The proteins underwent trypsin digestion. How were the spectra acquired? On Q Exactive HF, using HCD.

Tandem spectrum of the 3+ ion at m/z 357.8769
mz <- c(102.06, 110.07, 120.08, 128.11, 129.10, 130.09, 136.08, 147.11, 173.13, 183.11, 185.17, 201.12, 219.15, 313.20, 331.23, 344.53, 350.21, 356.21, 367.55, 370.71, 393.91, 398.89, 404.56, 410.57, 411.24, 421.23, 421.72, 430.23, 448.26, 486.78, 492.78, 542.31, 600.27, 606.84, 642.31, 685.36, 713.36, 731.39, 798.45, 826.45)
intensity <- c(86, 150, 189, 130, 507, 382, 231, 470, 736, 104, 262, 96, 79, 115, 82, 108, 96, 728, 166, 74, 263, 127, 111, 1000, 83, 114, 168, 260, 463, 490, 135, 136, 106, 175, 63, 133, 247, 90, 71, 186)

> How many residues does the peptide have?
9 residues.

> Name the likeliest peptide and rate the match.
1. VLQERDALK, 99%

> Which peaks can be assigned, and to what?
immonium E at 102.06 | y1-H2O at 129.10 | y1-NH3 at 130.09 | y1 at 147.11 | a2 at 185.17 | y3 at 331.23 | y7-H2O++ at 421.23 | y7-NH3++ at 421.72 | y7++ at 430.23 | y8++ at 486.78

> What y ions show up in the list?
y1, y3, y7 and y8.

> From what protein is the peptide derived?
Dihydroorotate dehydrogenase (quinone), mitochondrial (Dhodh, O35435), residues 236 to 244.

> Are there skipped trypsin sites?
Yes, 1; the enzyme did not cut after R5.

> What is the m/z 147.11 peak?
The peak at m/z 147.11 is assigned to y1, which represents the last residue (K), charge 1+.